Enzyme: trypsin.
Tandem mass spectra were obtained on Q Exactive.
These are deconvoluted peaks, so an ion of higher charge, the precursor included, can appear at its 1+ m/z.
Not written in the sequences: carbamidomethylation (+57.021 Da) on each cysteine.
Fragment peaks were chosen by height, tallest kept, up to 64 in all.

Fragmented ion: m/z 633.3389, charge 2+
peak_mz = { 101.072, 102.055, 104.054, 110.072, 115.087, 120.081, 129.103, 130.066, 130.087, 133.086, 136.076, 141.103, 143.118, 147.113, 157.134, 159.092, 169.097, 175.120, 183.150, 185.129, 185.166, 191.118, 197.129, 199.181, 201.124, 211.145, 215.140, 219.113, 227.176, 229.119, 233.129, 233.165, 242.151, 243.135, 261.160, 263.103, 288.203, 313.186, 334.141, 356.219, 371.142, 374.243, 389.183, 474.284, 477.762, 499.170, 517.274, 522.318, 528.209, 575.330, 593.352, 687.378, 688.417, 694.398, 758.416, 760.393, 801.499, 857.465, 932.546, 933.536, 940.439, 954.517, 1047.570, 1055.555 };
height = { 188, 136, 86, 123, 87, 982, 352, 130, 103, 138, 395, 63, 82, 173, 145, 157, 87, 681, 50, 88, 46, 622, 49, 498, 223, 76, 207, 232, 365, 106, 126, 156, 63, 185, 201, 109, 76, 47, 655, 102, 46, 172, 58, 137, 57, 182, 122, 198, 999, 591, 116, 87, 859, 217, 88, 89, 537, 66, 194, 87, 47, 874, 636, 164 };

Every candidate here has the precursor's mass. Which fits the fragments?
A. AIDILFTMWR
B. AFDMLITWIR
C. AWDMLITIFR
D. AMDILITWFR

(B)
b and y ions matched to peaks: 2 for A, 10 for B, 1 for C and 2 for D.

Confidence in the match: 99%
Ion assignments: 120.081 -> imm F | 688.417 -> y5 | 175.120 -> y1 | 334.141 -> b3 | 1047.570 -> y8 | 191.118 -> a2 | 575.330 -> y4 | 801.499 -> y6 | 199.181 -> LI-CO internal | 227.176 -> LI internal | 219.113 -> b2 | 215.140 -> IT internal | 932.546 -> y7 | 159.092 -> imm W | 474.284 -> y3 | 263.103 -> FD internal | 104.054 -> imm M | 288.203 -> y2 | 197.129 -> IT-H2O internal